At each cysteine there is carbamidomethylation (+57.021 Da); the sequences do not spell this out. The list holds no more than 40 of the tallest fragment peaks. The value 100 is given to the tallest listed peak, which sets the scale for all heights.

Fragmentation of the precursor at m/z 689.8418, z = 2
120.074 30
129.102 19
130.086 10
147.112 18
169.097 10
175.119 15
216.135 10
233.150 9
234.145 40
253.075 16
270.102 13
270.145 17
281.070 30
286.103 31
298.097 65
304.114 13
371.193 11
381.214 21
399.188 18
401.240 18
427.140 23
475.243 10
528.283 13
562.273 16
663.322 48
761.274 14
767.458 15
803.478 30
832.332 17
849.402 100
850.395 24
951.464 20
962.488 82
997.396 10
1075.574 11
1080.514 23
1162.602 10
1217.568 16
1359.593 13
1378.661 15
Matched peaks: 175.119 y1 +R, 475.243 y3 +YH, 562.273 y4 +S, 663.322 y5 +T, 849.402 y6 +W, 962.488 y7 +I, 1075.574 y8 +I, 1162.602 y9 +S, 304.114 b3 +ESS, 286.103 b3-H2O, 399.188 b4-H2O, 401.240 int SSII
Matches: {"ESSIIWTSYHR": "99%"}
PTMs: none | Molecular formula: C62H91N17O19 | Precursor error: +1.0 ppm | Explained intensity: 40% | Backbone bonds with an ion: 8 of 10 | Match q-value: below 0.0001 | Measured neutral mass: 1377.669 Da | Residues the ladder does not order: E1-S2, Y9-H10

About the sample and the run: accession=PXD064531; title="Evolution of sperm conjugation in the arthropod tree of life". Conditions of this sample: organism: Cuerna striata; material: spermatostyles (pooled from several males); extract: SDS-PAGE gel slice, in-gel tryptic digest; fraction: gel slice 2. Digest: trypsin. Which instrument? Orbitrap Fusion Lumos.